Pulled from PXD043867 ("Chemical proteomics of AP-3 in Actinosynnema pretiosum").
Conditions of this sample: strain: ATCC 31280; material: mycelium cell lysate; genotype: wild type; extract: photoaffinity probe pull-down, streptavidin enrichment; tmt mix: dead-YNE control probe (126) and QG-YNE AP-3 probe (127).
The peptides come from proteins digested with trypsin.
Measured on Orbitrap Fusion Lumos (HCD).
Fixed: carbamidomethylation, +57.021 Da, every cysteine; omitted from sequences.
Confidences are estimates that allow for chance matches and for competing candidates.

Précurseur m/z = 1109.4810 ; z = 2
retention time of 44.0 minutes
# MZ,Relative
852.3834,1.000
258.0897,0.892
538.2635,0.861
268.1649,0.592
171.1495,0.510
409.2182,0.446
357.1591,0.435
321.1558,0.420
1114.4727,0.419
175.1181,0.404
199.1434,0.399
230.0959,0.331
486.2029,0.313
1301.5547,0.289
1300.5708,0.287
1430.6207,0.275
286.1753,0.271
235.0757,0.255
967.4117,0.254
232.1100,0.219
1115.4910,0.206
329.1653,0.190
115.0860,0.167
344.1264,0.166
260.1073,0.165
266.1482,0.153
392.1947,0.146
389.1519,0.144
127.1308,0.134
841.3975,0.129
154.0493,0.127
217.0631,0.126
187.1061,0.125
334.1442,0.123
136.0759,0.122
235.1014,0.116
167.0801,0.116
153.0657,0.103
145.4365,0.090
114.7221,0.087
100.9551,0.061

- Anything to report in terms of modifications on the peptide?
  Yes, this peptide carries oxidation on M4.

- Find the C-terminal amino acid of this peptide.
  R (arginine).

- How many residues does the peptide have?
  18 residues.

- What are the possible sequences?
  VVSM[+15.9949]PCVEWFDAQDEAYR (high)

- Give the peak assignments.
  immonium Y	136.0759
a2	171.1495
y1	175.1181
internal VS	187.1061
b2	199.1434
internal SM[+15.9949]-H2O	217.0631
internal PC-CO	230.0959
internal CV-CO	232.1100
internal SM[+15.9949]	235.0757
internal PC	258.0897
internal CV	260.1073
b3-H2O	268.1649
b3	286.1753
y2-NH3	321.1558
internal VSM[+15.9949]	334.1442
internal PCV	357.1591
y3-NH3	392.1947
y3	409.2182
internal PCVE	486.2029
y4	538.2635
y7	852.3834
y8	967.4117
y9	1114.4727
y10	1300.5708

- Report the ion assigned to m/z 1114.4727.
  The m/z 1114.4727 peak is y9, meaning the last 9 residues (FDAQDEAYR), charge 1+.

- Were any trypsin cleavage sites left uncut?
  Missed cleavages: none.